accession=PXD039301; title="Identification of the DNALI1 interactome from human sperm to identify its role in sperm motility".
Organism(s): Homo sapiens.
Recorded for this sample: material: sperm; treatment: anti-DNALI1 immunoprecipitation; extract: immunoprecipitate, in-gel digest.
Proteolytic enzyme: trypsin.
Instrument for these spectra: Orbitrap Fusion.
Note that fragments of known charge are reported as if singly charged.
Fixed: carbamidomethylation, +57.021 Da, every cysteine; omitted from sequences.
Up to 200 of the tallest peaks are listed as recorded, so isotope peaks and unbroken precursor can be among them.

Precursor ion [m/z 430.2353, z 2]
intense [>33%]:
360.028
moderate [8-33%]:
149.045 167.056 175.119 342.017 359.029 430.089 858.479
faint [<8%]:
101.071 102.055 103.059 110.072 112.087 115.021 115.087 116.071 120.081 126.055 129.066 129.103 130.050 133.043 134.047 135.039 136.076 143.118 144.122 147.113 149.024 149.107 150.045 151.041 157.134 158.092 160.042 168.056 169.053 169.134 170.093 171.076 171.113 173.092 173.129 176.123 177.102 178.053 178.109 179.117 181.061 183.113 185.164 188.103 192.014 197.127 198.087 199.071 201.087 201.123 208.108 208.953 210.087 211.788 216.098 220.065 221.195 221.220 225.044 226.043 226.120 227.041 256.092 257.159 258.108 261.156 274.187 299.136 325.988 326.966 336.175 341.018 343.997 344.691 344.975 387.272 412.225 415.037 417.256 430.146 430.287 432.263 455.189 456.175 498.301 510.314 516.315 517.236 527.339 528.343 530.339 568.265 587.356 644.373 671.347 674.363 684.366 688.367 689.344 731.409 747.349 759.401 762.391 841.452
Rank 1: QSGAELVR
Reliability: 90%
Other candidates: -
Modifications: none | Elemental formula: C35H62N12O13 | Theoretical neutral mass: 858.4559 Da | Precursor error: +0.1 ppm | Backbone bonds with an ion: 7 of 7 | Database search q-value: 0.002 | Observed mass: 858.456 Da | Specificity: one end was not made by the enzyme | Residues the ladder does not order: none
Identified fragments: 101.071 -> a1, 102.055 -> immonium E, 112.087 -> immonium R-NH3, 158.092 -> y1-NH3, 175.119 -> y1, 176.123 -> y1 isotope, 188.103 -> a2, 198.087 -> b2-H2O, 199.071 -> b2-NH3, 216.098 -> b2, 256.092 -> b3-NH3, 257.159 -> y2-NH3, 274.187 -> y2, 387.272 -> y3, 455.189 -> b5-H2O, 456.175 -> b5-NH3, 498.301 -> y4-H2O, 516.315 -> y4, 587.356 -> y5, 644.373 -> y6, 731.409 -> y7